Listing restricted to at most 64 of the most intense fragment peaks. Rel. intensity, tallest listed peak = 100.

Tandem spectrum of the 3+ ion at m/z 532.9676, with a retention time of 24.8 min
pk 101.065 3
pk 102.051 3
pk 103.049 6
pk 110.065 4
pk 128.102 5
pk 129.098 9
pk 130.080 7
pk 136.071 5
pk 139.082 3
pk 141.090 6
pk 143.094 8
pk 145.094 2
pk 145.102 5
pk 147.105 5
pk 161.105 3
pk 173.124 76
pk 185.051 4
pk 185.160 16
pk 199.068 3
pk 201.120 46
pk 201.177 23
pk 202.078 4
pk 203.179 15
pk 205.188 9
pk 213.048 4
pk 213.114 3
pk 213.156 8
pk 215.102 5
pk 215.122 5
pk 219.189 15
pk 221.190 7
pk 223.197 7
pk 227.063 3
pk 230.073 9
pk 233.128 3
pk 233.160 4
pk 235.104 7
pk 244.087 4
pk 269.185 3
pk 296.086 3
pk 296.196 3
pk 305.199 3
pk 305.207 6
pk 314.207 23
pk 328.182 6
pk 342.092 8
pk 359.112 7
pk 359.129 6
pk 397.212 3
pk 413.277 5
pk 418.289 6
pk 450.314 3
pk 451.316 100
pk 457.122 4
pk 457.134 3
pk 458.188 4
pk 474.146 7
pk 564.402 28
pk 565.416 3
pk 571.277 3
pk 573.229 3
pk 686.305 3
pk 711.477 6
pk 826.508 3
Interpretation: TVLVDNEDFLK[+304.2054]
Est. probability: 99%
Monoisotopic mass: 1595.8713 Da; Bonds covered: 7 of 10; Order not shown by the fragments: T1-V2, D5-E7
What each peak is: y1 (451.32); b2 (201.12); y2 (564.40); b3 (314.21); int(DNED) (474.15); y3 (711.48); b4 (413.28); int(VDNE) (458.19); y4 (826.51); b3-18 (296.20)

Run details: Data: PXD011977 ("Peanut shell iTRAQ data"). Organism(s): Arachis hypogaea. Proteolysis was carried out with trypsin. The mass spectrometer used for acquisition was TripleTOF 5600.